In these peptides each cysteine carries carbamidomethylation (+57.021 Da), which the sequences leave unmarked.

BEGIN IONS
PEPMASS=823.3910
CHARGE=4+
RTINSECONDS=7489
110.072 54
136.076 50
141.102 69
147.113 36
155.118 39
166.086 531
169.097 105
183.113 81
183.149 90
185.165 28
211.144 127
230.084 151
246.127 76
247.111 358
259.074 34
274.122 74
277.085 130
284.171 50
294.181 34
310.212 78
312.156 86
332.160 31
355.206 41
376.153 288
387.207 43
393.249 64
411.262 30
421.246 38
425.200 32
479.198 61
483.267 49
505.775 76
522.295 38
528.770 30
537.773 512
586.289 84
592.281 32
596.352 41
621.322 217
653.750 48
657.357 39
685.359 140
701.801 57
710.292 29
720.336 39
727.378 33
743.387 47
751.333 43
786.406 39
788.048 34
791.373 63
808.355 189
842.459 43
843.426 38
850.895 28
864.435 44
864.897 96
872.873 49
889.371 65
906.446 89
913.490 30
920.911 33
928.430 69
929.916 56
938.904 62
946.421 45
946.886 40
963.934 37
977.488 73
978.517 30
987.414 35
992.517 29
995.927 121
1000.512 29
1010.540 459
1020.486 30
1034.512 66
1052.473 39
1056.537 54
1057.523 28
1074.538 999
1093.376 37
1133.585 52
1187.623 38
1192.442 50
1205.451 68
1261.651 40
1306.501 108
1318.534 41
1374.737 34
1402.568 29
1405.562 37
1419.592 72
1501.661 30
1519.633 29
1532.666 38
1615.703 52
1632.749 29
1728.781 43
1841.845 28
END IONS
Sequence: VM[+15.9949]EPLVTGECETHYDVNLIPAYM[+15.9949]IQAHK
Estimated confidence: confident
Formula: C144H224N36O46S3 | Precursor error: -3.3 ppm | Residues whose order the peaks leave open: V1-M2, P4-L5, E9-D15
Identified fragments:
y1	147.113
y2	284.171
y3	355.206
y4	483.267
y5	596.352
y6	743.387
y7	906.446
y8	977.488
y9	1074.538
y9(2+)	537.773
y10	1187.623
b2	247.111
b3	376.153
b5	586.289
b6	685.359
b7	786.406
b8	843.426
b15(2+)	889.371
b16(2+)	938.904
b17(2+)	995.927
b18(2+)	1052.473
y8-CH4SO	913.490
y9-CH4SO	1010.540
y9-CH4SO(2+)	505.775
b2-CH4SO	183.113
b3-CH4SO	312.156
b5-CH4SO	522.295
b17-NH3(2+)	987.414
int(PA-CO)	141.102
int(PA)	169.097
int(PL-CO)	183.149
int(PL)	211.144
int(M[+15.9949]E-H2O)	259.074
int(M[+15.9949]E)	277.085
int(PLV)	310.212
int(PAY)	332.160
int(PLVT)	411.262
int(PAYM[+15.9949])	479.198
int(PAYM[+15.9949]I)	592.281
int(PAYM[+15.9949]IQ)	720.336
H immonium	110.072
Y immonium	136.076

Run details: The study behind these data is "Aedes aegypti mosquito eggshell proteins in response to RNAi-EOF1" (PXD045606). The sample derives from Aedes aegypti aegypti. Aedes aegypti females were injected with dsRNA against eggshell organizing factor 1 (EOF1) or a firefly luciferase control, then blood fed. Eggshells from mature follicles were isolated and their proteins compared by proteomics to find proteins changed by EOF1 knockdown. The proteins underwent trypsin digestion. The instrument was Q Exactive Plus.